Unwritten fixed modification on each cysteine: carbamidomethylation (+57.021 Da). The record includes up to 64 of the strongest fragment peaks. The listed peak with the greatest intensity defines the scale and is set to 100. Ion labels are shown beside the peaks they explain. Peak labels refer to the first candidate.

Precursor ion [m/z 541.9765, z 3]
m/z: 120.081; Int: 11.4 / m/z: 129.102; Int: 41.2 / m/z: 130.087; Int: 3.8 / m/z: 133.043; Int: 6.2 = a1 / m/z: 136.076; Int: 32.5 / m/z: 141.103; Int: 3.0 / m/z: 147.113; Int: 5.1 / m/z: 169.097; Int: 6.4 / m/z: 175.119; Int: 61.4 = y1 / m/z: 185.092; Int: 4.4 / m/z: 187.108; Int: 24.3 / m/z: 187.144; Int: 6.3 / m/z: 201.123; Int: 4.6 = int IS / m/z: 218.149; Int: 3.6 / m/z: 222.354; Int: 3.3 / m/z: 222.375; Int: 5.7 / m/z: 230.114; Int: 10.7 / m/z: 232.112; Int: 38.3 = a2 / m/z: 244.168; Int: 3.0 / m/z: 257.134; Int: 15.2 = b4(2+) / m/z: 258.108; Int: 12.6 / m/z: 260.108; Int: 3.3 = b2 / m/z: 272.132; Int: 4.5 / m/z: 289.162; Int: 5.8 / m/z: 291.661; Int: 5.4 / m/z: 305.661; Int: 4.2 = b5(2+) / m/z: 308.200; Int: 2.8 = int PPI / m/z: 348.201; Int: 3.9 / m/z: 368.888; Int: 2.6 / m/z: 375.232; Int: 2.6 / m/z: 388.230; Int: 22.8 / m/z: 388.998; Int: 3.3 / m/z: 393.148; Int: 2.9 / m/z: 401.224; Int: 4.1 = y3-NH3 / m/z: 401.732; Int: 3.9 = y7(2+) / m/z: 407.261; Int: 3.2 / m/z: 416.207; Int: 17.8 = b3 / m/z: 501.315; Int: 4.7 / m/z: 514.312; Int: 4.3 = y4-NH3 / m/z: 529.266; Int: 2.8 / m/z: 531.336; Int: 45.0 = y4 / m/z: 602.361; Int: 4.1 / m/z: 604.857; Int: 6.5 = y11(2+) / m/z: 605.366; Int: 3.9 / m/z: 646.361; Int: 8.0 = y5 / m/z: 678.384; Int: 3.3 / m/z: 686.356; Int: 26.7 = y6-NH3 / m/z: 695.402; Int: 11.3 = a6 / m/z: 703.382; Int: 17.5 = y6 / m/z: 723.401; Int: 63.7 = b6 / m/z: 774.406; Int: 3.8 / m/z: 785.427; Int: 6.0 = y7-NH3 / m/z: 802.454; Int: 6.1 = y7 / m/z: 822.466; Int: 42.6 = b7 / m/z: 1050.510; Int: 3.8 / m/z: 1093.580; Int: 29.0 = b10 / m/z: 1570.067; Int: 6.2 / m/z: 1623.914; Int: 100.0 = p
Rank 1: CVRPPIVVGDISRR [99%]
PTMs: only the fixed ones; Calculated mass: 1622.9039 Da; Precursor error: +2.3 ppm; Bonds covered: 10 of 13; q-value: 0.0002; Species: Verticillium dahliae; Residues the ladder does not order: C1-V2, I11-R13

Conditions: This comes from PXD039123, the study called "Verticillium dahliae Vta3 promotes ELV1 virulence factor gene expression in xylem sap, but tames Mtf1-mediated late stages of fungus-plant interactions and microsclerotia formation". This one is from Verticillium dahliae JR2. Sample conditions: strain: JR2; material: mycelium; medium: potato dextrose medium; time: 5 days growth; extract: GFP-Trap pull-down eluate. For digestion, trypsin was used. The instrument used was Q Exactive HF. The software merged each recognised isotope cluster into one peak at charge 1.